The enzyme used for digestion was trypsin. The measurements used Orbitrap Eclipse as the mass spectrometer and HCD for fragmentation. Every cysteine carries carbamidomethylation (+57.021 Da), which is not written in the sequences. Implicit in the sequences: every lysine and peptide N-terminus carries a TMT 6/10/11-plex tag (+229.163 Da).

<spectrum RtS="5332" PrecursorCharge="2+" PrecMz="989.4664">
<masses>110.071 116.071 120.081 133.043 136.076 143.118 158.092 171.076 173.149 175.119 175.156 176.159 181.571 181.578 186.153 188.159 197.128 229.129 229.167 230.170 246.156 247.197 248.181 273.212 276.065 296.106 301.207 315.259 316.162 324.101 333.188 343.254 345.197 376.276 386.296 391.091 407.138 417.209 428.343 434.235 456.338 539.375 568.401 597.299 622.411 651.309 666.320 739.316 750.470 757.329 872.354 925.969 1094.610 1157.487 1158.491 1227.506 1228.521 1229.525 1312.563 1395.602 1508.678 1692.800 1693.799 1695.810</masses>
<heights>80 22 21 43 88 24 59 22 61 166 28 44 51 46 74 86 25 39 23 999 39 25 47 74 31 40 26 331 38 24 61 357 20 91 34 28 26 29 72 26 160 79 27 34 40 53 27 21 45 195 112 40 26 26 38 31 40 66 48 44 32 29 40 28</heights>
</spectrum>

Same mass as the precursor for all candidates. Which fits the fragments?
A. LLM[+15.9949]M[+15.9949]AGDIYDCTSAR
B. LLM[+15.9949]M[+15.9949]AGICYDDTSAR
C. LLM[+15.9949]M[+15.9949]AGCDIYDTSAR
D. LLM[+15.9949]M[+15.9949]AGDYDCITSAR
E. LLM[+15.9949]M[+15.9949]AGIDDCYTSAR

E, which is LLM[+15.9949]M[+15.9949]AGIDDCYTSAR.

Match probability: 0.99
What each peak is: 133.04 = imm C(cam) | 136.08 = imm Y | 158.09 = y1-NH3 | 175.12 = y1 | 229.13 = y2-NH3 | 230.17 = cleaved tag | 246.16 = y2 | 276.07 = internal DC | 296.11 = internal CY-CO | 315.26 = a1 | 316.16 = y3-NH3 | 324.10 = internal CY | 333.19 = y3 | 343.25 = b1 | 391.09 = internal DDC | 417.21 = y4-NH3 | 428.34 = a2 | 434.24 = y4 | 456.34 = b2 | 539.38 = b3-CH4SO | 597.30 = y5 | 739.32 = y6-H2O | 757.33 = y6 | 872.35 = y7 | 1157.49 = y10 | 1228.52 = y11